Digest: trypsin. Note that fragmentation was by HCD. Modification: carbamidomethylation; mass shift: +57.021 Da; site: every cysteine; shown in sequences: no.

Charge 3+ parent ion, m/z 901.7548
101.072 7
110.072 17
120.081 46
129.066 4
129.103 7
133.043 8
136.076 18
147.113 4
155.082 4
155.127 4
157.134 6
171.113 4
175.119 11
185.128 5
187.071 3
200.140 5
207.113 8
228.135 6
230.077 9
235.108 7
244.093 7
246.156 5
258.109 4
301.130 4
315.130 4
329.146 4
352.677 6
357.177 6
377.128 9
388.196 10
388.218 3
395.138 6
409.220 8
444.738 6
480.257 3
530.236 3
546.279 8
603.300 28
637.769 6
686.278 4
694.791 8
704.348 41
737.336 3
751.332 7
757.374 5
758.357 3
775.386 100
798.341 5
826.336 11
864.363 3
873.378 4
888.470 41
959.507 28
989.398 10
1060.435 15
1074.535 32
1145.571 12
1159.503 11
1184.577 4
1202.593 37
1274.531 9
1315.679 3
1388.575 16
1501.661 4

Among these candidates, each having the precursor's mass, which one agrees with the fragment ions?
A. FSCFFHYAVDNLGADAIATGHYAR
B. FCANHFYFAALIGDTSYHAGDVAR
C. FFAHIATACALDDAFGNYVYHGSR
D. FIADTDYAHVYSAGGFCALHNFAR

Final answer: A, FSCFFHYAVDNLGADAIATGHYAR.

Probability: 99%
Peak annotations:
101.072: int GA-CO
110.072: imm H
120.081: imm F
129.066: int GA
133.043: imm C(cam)
136.076: imm Y
157.134: int AI-CO
171.113: int AV
175.119: y(1)+
185.128: int AI
187.071: int AD
200.140: int NL-CO
207.113: a(2)+
228.135: int NL
230.077: int DN
235.108: b(2)+
244.093: int GAD
246.156: y(2)+
258.109: int ADA
301.130: int HY
315.130: int GADA
329.146: int VDN
352.677: y(6)++
357.177: int LGAD
377.128: b(3)-H2O+
388.196: y(7)++
395.138: b(3)+
409.220: y(3)+
444.738: y(8)++
480.257: y(9)++
546.279: y(4)+
603.300: y(5)+
637.769: b(10)++
686.278: b(11)-NH3++
694.791: b(11)++
704.348: y(6)+
751.332: b(12)++
757.374: y(7)-H2O+
758.357: y(7)-NH3+
775.386: y(7)+
798.341: a(6)+
826.336: b(6)+
864.363: b(15)-NH3++
888.470: y(8)+
959.507: y(9)+
989.398: b(7)+
1060.435: b(8)+
1074.535: y(10)+
1145.571: y(11)+
1159.503: b(9)+
1184.577: y(12)-H2O+
1202.593: y(12)+
1274.531: b(10)+
1315.679: y(13)+
1388.575: b(11)+
1501.661: b(12)+